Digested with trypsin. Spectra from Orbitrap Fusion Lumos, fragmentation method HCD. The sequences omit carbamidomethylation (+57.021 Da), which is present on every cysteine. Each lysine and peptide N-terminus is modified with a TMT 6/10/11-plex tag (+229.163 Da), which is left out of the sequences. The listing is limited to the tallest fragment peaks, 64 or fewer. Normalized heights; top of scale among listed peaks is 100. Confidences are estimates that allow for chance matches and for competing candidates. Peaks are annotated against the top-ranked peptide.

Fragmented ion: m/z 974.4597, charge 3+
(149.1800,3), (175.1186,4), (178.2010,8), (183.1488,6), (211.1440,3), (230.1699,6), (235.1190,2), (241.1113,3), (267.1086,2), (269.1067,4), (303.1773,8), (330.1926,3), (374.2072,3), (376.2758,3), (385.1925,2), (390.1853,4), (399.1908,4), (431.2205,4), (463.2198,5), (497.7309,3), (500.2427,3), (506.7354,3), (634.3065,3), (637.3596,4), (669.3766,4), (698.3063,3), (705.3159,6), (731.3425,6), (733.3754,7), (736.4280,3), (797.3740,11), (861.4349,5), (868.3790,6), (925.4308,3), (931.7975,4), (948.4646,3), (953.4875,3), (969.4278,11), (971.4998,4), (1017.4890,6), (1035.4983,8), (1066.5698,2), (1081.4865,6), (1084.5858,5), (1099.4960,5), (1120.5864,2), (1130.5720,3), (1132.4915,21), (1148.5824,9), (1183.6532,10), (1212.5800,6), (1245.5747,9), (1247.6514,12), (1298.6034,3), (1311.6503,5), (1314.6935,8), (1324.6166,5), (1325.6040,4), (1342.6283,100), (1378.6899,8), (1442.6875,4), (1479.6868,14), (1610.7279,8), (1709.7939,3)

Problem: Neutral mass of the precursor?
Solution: It comes to 2920.357 Da, via (m/z − 1.00728) × 3.

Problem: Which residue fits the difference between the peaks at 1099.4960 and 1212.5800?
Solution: The spacing comes out at 113.0840. That corresponds to leucine or isoleucine (L/I), residue mass 113.0841.

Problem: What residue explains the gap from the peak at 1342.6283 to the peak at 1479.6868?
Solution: The gap is 137.0585, which matches histidine (H), residue mass 137.0589.

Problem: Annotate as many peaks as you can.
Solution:
  175.1186 y1
  183.1488 internal PI-CO
  211.1440 internal PI
  230.1699 intact tag
  235.1190 internal HP
  241.1113 internal MH-CO
  269.1067 internal MH
  303.1773 y2
  374.2072 internal PIY
  634.3065 b4-CH4SO
  698.3063 b4
  705.3159 y6
  731.3425 y12-H2O(2+)
  733.3754 b5-CH4SO
  797.3740 b5
  861.4349 b6-CH4SO
  868.3790 y7
  925.4308 b6
  948.4646 b7-CH4SO
  969.4278 y8
  1035.4983 b8-CH4SO
  1081.4865 b8-H2O
  1099.4960 b8
  1132.4915 y9
  1148.5824 b9-CH4SO
  1212.5800 b9
  1245.5747 y10
  1247.6514 b10-CH4SO
  1311.6503 b10
  1324.6166 y11-H2O
  1325.6040 y11-NH3
  1342.6283 y11
  1378.6899 b11-CH4SO
  1442.6875 b11
  1479.6868 y12
  1610.7279 y13
  1709.7939 y14

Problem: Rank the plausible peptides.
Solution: SM(ox)M(ox)SVQSSLVMHPIYTYGSEEQR (confidence 99%)